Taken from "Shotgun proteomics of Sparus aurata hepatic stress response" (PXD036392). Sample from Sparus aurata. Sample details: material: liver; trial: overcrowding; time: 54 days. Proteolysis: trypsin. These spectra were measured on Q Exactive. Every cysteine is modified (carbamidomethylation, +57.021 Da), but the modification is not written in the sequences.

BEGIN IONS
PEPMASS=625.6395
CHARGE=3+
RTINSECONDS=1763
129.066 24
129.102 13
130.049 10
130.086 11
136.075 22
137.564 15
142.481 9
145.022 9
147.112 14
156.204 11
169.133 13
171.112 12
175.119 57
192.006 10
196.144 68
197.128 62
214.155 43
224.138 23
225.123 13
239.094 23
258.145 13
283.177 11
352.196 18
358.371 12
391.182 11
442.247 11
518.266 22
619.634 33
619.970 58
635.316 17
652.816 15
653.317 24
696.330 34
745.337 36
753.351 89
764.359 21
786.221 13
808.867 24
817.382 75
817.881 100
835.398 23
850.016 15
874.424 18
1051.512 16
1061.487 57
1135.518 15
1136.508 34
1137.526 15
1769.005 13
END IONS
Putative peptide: QIQNSSRPEAETMVER
Confidence in the match: 99%
Modified residues: none
Chemical formula: C75H127N25O29S
Monoisotopic mass: 1873.8952 Da
Precursor mass error: +0.8 ppm
Backbone bonds with an ion: 9 of 15
Species: Sparus aurata
Precursor neutral mass: 1873.897 Da
Fragment annotation: {"175.119": "y1", "635.316": "y5", "764.359": "y6", "835.398": "y7", "1061.487": "y9", "652.816": "y11(2+)", "696.330": "y12(2+)", "753.351": "y13(2+)", "817.382": "y14(2+)", "808.867": "y14-17(2+)", "224.138": "b2-18", "225.123": "b2-17", "352.196": "b3-18", "214.155": "a2", "619.634": "prec-18(3+)", "619.970": "prec-18(3+) M+1", "817.881": "y14(2+) M+1"}